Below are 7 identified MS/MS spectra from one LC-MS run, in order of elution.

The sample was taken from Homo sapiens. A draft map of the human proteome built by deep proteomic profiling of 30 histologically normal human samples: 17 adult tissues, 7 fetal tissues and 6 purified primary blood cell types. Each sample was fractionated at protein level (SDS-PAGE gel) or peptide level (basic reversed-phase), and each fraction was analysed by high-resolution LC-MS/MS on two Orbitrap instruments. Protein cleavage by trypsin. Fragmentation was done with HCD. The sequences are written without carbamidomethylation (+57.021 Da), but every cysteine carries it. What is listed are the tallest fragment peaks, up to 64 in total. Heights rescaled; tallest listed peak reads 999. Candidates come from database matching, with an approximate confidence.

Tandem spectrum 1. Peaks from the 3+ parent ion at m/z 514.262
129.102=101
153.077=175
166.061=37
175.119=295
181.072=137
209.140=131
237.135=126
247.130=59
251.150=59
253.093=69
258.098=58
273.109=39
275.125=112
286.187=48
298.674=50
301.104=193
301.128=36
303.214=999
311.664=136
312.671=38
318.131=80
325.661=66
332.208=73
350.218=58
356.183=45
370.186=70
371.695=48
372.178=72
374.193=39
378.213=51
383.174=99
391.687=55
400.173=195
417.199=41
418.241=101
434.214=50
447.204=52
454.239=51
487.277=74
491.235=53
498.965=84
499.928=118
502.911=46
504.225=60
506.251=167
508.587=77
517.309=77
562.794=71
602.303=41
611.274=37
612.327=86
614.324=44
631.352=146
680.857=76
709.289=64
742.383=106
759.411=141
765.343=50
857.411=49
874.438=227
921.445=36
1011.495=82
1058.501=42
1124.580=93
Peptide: [Carbamyl]-HHVLHDQNVDKR
Chance of being right: 0.99
Competing matches: none
Mods: carbamylation on the N-terminus
Molecular formula: C64H101N25O20
Share of listed intensity explained: 66%
Bonds covered: 11 of 11
Protein's organism: Homo sapiens
Peak assignments:
129.102=101 ?
153.077=175 a1
166.061=37 ?
175.119=295 y1
181.072=137 b1
209.140=131 int HV-CO
237.135=126 int HV
247.130=59 ?
251.150=59 int LH
253.093=69 int HD
258.098=58 ?
273.109=39 ?
275.125=112 ?
286.187=48 y2-NH3
298.674=50 ?
301.104=193 ?
301.128=36 ?
303.214=999 y2
311.664=136 ?
312.671=38 ?
318.131=80 b2
325.661=66 ?
332.208=73 ?
350.218=58 int HVL
356.183=45 ?
370.186=70 ?
371.695=48 y6-NH3^2
372.178=72 ?
374.193=39 ?
378.213=51 ?
383.174=99 ?
391.687=55 b6^2
400.173=195 ?
417.199=41 b3
418.241=101 y3
434.214=50 ?
447.204=52 b7-NH3^2
454.239=51 y11^3
487.277=74 int HVLH
491.235=53 ?
498.965=84 ?
499.928=118 ?
502.911=46 ?
504.225=60 b8-NH3^2
506.251=167 y8^2
508.587=77 parent-NH3^3
517.309=77 y4
562.794=71 y9^2
602.303=41 ?
611.274=37 b10-NH3^2
612.327=86 y10^2
614.324=44 y5-NH3
631.352=146 y5
680.857=76 y11^2
709.289=64 ?
742.383=106 y6-NH3
759.411=141 y6
765.343=50 ?
857.411=49 y7-NH3
874.438=227 y7
921.445=36 ?
1011.495=82 y8
1058.501=42 ?
1124.580=93 y9

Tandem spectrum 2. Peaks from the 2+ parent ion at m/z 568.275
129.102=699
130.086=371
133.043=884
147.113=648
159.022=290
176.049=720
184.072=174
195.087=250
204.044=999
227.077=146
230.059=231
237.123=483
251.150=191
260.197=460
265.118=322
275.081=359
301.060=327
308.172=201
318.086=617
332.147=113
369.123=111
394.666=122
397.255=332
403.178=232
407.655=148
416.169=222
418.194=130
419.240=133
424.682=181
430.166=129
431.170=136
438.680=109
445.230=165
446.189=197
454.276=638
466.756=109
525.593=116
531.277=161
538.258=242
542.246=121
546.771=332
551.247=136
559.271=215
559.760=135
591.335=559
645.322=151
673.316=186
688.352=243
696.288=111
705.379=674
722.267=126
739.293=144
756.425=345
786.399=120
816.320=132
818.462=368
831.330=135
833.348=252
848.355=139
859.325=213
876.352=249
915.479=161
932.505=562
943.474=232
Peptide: [Carbamyl]-CNLNHGHLK
Chance of being right: 0.99
Competing matches: none
Mods: carbamylation on the N-terminus
Molecular formula: C46H74N18O14S
Share of listed intensity explained: 68%
Bonds covered: 8 of 8
Protein's organism: Homo sapiens
Peak assignments:
129.102=699 y1-H2O
130.086=371 y1-NH3
133.043=884 imm(C(cam))
147.113=648 y1
159.022=290 ?
176.049=720 a1
184.072=174 ?
195.087=250 int HG
204.044=999 b1
227.077=146 ?
230.059=231 ?
237.123=483 ?
251.150=191 int HL
260.197=460 y2
265.118=322 ?
275.081=359 ?
301.060=327 b2-NH3
308.172=201 int GHL
318.086=617 b2
332.147=113 int HGH
369.123=111 ?
394.666=122 ?
397.255=332 y3
403.178=232 a3
407.655=148 ?
416.169=222 ?
418.194=130 ?
419.240=133 ?
424.682=181 ?
430.166=129 b7-NH3^2
431.170=136 b3
438.680=109 b7^2
445.230=165 int HGHL
446.189=197 int NHGH
454.276=638 y4
466.756=109 y8^2
525.593=116 ?
531.277=161 ?
538.258=242 ?
542.246=121 ?
546.771=332 ?
551.247=136 ?
559.271=215 parent-H2O^2
559.760=135 parent-NH3^2
591.335=559 y5
645.322=151 ?
673.316=186 ?
688.352=243 y6-NH3
696.288=111 ?
705.379=674 y6
722.267=126 b6-NH3
739.293=144 b6
756.425=345 ?
786.399=120 ?
816.320=132 ?
818.462=368 y7
831.330=135 ?
833.348=252 ?
848.355=139 a7
859.325=213 b7-NH3
876.352=249 b7
915.479=161 y8-NH3
932.505=562 y8
943.474=232 ?

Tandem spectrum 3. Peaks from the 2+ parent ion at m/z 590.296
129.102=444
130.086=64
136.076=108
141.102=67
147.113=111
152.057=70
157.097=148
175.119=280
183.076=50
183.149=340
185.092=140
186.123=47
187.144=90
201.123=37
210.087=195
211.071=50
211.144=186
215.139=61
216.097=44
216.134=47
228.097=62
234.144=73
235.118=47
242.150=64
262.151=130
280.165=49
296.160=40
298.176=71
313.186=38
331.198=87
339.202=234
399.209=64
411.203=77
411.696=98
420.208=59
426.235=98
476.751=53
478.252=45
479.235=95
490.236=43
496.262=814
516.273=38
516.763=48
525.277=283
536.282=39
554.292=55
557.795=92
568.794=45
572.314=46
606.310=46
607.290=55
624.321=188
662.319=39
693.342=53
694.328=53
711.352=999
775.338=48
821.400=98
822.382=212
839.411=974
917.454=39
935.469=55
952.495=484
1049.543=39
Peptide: [Carbamyl]-SPLQSQPHSR
Chance of being right: 0.99
Competing matches: none
Mods: carbamylation on the N-terminus
Molecular formula: C48H78N18O17
Share of listed intensity explained: 75%
Bonds covered: 9 of 9
Protein's organism: Homo sapiens
Peak assignments:
129.102=444 ?
130.086=64 ?
136.076=108 ?
141.102=67 ?
147.113=111 ?
152.057=70 ?
157.097=148 ?
175.119=280 y1
183.076=50 ?
183.149=340 int PL-CO
185.092=140 ?
186.123=47 ?
187.144=90 ?
201.123=37 ?
210.087=195 b2-H2O
211.071=50 ?
211.144=186 int PL
215.139=61 ?
216.097=44 int QS
216.134=47 ?
228.097=62 b2
234.144=73 ?
235.118=47 int PH
242.150=64 int LQ
262.151=130 y2
280.165=49 ?
296.160=40 ?
298.176=71 ?
313.186=38 a3
331.198=87 ?
339.202=234 int PLQ
399.209=64 y3
411.203=77 y7-H2O^2
411.696=98 y7-NH3^2
420.208=59 y7^2
426.235=98 int PLQS
476.751=53 y8^2
478.252=45 y4-H2O
479.235=95 y4-NH3
490.236=43 ?
496.262=814 y4
516.273=38 y9-H2O^2
516.763=48 y9-NH3^2
525.277=283 y9^2
536.282=39 ?
554.292=55 int PLQSQ
557.795=92 ?
568.794=45 ?
572.314=46 ?
606.310=46 y5-H2O
607.290=55 y5-NH3
624.321=188 y5
662.319=39 ?
693.342=53 y6-H2O
694.328=53 y6-NH3
711.352=999 y6
775.338=48 ?
821.400=98 y7-H2O
822.382=212 y7-NH3
839.411=974 y7
917.454=39 ?
935.469=55 y8-NH3
952.495=484 y8
1049.543=39 y9

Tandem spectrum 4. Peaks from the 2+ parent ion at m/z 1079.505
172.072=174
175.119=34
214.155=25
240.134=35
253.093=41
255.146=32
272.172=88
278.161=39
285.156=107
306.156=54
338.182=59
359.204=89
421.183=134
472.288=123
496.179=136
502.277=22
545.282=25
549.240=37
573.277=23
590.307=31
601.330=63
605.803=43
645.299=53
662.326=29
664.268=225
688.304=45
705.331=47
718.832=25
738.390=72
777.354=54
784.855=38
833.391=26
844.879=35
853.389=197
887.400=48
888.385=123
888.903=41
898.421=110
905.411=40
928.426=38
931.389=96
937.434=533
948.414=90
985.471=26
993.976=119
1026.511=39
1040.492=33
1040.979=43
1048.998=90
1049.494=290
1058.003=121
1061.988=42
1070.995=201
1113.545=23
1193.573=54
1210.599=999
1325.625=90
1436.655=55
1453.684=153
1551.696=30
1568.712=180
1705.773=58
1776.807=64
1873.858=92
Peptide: [Carbamyl]-QLPAHDQDPSKCHELSPR
Chance of being right: 0.99
Competing matches: none
Mods: carbamylation on the N-terminus
Molecular formula: C89H140N30O31S
Share of listed intensity explained: 81%
Bonds covered: 17 of 17
Protein's organism: Homo sapiens
Peak assignments:
172.072=174 b1
175.119=34 y1
214.155=25 ?
240.134=35 ?
253.093=41 int HD
255.146=32 y2-NH3
272.172=88 y2
278.161=39 ?
285.156=107 b2
306.156=54 int PAH
338.182=59 ?
359.204=89 y3
421.183=134 int PAHD
472.288=123 y4
496.179=136 int HDQD
502.277=22 ?
545.282=25 ?
549.240=37 int PAHDQ
573.277=23 b5-NH3
590.307=31 b5
601.330=63 y5
605.803=43 y10^2
645.299=53 ?
662.326=29 ?
664.268=225 int PAHDQD
688.304=45 b6-NH3
705.331=47 b6
718.832=25 y12-NH3^2
738.390=72 y6
777.354=54 ?
784.855=38 y13^2
833.391=26 b7
844.879=35 y14-NH3^2
853.389=197 y14^2
887.400=48 ?
888.385=123 ?
888.903=41 y15^2
898.421=110 y7
905.411=40 ?
928.426=38 y16-H2O^2
931.389=96 b8-NH3
937.434=533 y16^2
948.414=90 b8
985.471=26 y17-NH3^2
993.976=119 y17^2
1026.511=39 y8
1040.492=33 ?
1040.979=43 ?
1048.998=90 ?
1049.494=290 ?
1058.003=121 ?
1061.988=42 ?
1070.995=201 parent-NH3^2
1113.545=23 y9
1193.573=54 y10-NH3
1210.599=999 y10
1325.625=90 y11
1436.655=55 y12-NH3
1453.684=153 y12
1551.696=30 y13-NH3
1568.712=180 y13
1705.773=58 y14
1776.807=64 y15
1873.858=92 y16

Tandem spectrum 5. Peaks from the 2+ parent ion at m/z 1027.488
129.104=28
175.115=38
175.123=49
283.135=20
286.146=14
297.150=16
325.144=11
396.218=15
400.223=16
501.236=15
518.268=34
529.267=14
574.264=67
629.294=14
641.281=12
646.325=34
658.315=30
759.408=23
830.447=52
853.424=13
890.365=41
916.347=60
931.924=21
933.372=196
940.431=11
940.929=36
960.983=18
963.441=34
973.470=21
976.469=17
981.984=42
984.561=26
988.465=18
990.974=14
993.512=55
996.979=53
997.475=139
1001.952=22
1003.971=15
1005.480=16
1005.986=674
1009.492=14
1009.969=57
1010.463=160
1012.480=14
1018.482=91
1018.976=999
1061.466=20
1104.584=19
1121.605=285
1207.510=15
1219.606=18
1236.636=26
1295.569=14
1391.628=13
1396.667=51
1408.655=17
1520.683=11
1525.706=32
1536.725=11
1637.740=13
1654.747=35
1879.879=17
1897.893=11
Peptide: [Carbamyl]-ISREECDKYALQSQQR
Chance of being right: 0.99
Competing matches: none
Mods: carbamylation on the N-terminus
Molecular formula: C83H136N28O31S
Share of listed intensity explained: 57%
Bonds covered: 12 of 15
Protein's organism: Homo sapiens
Peak assignments:
129.104=28 a1
175.115=38 ?
175.123=49 ?
283.135=20 ?
286.146=14 ?
297.150=16 ?
325.144=11 ?
396.218=15 ?
400.223=16 ?
501.236=15 y4-NH3
518.268=34 y4
529.267=14 b4
574.264=67 ?
629.294=14 y5-NH3
641.281=12 ?
646.325=34 y5
658.315=30 b5
759.408=23 y6
830.447=52 y7
853.424=13 ?
890.365=41 ?
916.347=60 b7-NH3
931.924=21 b15-NH3^2
933.372=196 b7
940.431=11 b15^2
940.929=36 y15-NH3^2
960.983=18 ?
963.441=34 ?
973.470=21 ?
976.469=17 ?
981.984=42 ?
984.561=26 ?
988.465=18 ?
990.974=14 ?
993.512=55 y8
996.979=53 ?
997.475=139 ?
1001.952=22 ?
1003.971=15 ?
1005.480=16 ?
1005.986=674 ?
1009.492=14 ?
1009.969=57 ?
1010.463=160 ?
1012.480=14 ?
1018.482=91 parent-H2O^2
1018.976=999 parent-NH3^2
1061.466=20 b8
1104.584=19 y9-NH3
1121.605=285 y9
1207.510=15 b9-NH3
1219.606=18 y10-NH3
1236.636=26 y10
1295.569=14 b10
1391.628=13 b11-NH3
1396.667=51 y11
1408.655=17 b11
1520.683=11 ?
1525.706=32 y12
1536.725=11 ?
1637.740=13 ?
1654.747=35 y13
1879.879=17 ?
1897.893=11 y15

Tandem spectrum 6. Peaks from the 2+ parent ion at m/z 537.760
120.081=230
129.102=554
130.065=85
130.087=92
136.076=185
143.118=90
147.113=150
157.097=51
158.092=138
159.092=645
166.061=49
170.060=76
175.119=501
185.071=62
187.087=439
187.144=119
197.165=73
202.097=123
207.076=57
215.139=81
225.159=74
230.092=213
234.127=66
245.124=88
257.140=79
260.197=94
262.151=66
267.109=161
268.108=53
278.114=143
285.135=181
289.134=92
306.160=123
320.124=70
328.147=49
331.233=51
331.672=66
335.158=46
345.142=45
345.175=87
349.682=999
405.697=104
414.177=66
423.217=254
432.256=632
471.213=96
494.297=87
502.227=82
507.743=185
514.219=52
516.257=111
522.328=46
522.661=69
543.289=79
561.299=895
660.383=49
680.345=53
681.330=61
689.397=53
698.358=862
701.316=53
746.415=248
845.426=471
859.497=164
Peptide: [Carbamyl]-WFHEGLSR
Chance of being right: 0.99
Competing matches: none
Mods: carbamylation on the N-terminus
Molecular formula: C49H67N15O13
Share of listed intensity explained: 60%
Bonds covered: 6 of 7
Protein's organism: Homo sapiens
Peak assignments:
120.081=230 imm(F)
129.102=554 ?
130.065=85 ?
130.087=92 ?
136.076=185 ?
143.118=90 ?
147.113=150 ?
157.097=51 ?
158.092=138 y1-NH3
159.092=645 imm(W)
166.061=49 ?
170.060=76 ?
175.119=501 y1
185.071=62 ?
187.087=439 ?
187.144=119 ?
197.165=73 ?
202.097=123 a1
207.076=57 ?
215.139=81 ?
225.159=74 ?
230.092=213 b1
234.127=66 ?
245.124=88 y2-NH3
257.140=79 int FH-CO
260.197=94 ?
262.151=66 y2
267.109=161 int HE
268.108=53 ?
278.114=143 ?
285.135=181 int FH
289.134=92 ?
306.160=123 ?
320.124=70 ?
328.147=49 ?
331.233=51 ?
331.672=66 ?
335.158=46 ?
345.142=45 ?
345.175=87 ?
349.682=999 y6^2
405.697=104 ?
414.177=66 int FHE
423.217=254 y7^2
432.256=632 y4
471.213=96 ?
494.297=87 ?
502.227=82 ?
507.743=185 ?
514.219=52 b3
516.257=111 ?
522.328=46 ?
522.661=69 ?
543.289=79 y5-H2O
561.299=895 y5
660.383=49 ?
680.345=53 y6-H2O
681.330=61 y6-NH3
689.397=53 ?
698.358=862 y6
701.316=53 ?
746.415=248 ?
845.426=471 y7
859.497=164 ?

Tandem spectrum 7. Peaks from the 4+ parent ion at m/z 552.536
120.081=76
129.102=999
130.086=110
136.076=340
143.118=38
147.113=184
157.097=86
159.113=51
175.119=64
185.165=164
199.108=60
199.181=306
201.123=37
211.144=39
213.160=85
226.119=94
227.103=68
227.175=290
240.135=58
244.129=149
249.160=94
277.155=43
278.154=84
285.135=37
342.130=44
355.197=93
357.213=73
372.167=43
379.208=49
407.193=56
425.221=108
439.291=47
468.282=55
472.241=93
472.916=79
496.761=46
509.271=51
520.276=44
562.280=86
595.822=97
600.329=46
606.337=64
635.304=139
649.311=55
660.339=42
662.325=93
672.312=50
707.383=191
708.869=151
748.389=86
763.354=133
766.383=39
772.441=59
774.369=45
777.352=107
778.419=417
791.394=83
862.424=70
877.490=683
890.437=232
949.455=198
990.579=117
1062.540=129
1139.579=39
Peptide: [Carbamyl]-LYDKIDPEKLSVNSHFMK
Chance of being right: 0.99
Competing matches: none
Mods: carbamylation on the N-terminus
Molecular formula: C99H155N25O30S
Share of listed intensity explained: 51%
Bonds covered: 14 of 17
Protein's organism: Homo sapiens
Peak assignments:
120.081=76 imm(F)
129.102=999 a1
130.086=110 y1-NH3
136.076=340 imm(Y)
143.118=38 ?
147.113=184 y1
157.097=86 b1
159.113=51 ?
175.119=64 ?
185.165=164 ?
199.108=60 int PE-CO
199.181=306 ?
201.123=37 int LS
211.144=39 ?
213.160=85 ?
226.119=94 ?
227.103=68 int PE
227.175=290 ?
240.135=58 ?
244.129=149 int DK
249.160=94 ?
277.155=43 ?
278.154=84 y2
285.135=37 int HF
342.130=44 int DPE
355.197=93 int PEK
357.213=73 int DKI
372.167=43 int SHF
379.208=49 ?
407.193=56 a3
425.221=108 y3
439.291=47 ?
468.282=55 int PEKL
472.241=93 int DKID
472.916=79 y12^3
496.761=46 ?
509.271=51 ?
520.276=44 b13^3
562.280=86 y4
595.822=97 y10^2
600.329=46 ?
606.337=64 ?
635.304=139 ?
649.311=55 y5
660.339=42 y11^2
662.325=93 ?
672.312=50 ?
707.383=191 ?
708.869=151 y12^2
748.389=86 ?
763.354=133 y6
766.383=39 y13^2
772.441=59 ?
774.369=45 b6-NH3
777.352=107 ?
778.419=417 ?
791.394=83 b6
862.424=70 y7
877.490=683 ?
890.437=232 ?
949.455=198 y8
990.579=117 ?
1062.540=129 y9
1139.579=39 ?